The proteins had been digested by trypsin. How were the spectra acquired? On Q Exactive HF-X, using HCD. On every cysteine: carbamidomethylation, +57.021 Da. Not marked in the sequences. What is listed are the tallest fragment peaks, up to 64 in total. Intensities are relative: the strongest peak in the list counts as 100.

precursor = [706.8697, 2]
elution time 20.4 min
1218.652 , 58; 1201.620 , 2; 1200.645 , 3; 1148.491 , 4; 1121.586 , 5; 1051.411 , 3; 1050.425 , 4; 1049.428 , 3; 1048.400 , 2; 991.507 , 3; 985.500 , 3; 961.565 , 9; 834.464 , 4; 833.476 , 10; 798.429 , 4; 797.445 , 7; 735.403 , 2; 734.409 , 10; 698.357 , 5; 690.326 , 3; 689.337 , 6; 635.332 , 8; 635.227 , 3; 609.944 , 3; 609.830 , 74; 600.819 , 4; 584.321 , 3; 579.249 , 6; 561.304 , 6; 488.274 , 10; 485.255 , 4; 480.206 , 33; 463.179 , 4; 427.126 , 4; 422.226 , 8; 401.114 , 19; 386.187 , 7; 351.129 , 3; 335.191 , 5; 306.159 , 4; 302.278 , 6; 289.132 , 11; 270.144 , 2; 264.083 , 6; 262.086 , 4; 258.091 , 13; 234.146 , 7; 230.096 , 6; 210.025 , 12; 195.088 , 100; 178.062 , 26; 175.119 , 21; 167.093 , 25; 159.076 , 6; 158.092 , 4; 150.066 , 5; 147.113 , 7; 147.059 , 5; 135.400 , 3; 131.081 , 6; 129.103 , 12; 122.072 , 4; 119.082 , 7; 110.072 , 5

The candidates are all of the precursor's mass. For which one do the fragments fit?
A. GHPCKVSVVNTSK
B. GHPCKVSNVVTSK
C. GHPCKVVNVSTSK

C (GHPCKVVNVSTSK). The number of matched b and y ions is 11 for A, 11 for B and 14 for C.

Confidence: 99%
Annotated peaks:
110.072 → imm(H)
129.103 → y1-18
147.113 → y1
167.093 → a2
195.088 → b2
230.096 → internal-PC-28
234.146 → y2
258.091 → internal-PC
289.132 → internal-CK
335.191 → y3
386.187 → internal-PCK
422.226 → y4
485.255 → internal-PCKV
561.304 → y10^2
584.321 → internal-PCKVV
600.819 → y11-18^2
609.830 → y11^2
635.332 → y6
698.357 → p-17^2
734.409 → y7
833.476 → y8
961.565 → y9
991.507 → b9
1121.586 → y10
1200.645 → y11-18
1201.620 → y11-17
1218.652 → y11